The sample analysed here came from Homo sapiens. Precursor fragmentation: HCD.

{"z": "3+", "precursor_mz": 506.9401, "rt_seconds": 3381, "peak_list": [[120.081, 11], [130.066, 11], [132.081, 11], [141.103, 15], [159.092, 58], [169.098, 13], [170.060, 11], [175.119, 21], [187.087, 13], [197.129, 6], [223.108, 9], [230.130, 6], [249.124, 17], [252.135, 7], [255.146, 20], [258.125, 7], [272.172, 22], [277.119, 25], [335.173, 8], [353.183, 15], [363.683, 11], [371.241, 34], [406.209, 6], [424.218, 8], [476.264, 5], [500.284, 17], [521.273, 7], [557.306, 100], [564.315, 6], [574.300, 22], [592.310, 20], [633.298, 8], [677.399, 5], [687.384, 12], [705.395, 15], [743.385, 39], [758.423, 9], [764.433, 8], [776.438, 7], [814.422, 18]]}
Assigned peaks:
- a2, 141.10
- imm. W, 159.09
- b2, 169.10
- y1, 175.12
- internal-VP, 197.13
- internal-AW-CO, 230.13
- internal-PPG, 252.14
- y2-NH3, 255.15
- internal-AW, 258.13
- y2, 272.17
- internal-PPGT, 353.18
- y6-NH3^2, 363.68
- y3, 371.24
- b5-H2O, 406.21
- b5, 424.22
- y4, 500.28
- b6, 521.27
- y5, 557.31
- a7, 564.32
- b7-H2O, 574.30
- b7, 592.31
- a8, 677.40
- b8-H2O, 687.38
- b8, 705.40
- y6, 743.39
- b9-H2O, 758.42
- b9, 776.44
- y7, 814.42
Possible peptides:
- APPGTPAIAWGEVPR - 0.99
PTMs: none
Precursor mass error: -0.4 ppm
Explained intensity: 79%
Backbone bonds with an ion: 11 of 14
Protein match: Interleukin-27 receptor subunit alpha (IL27RA, Q6UWB1)
Protein positions: 428-442
Species: Homo sapiens
Observed mass: 1517.798 Da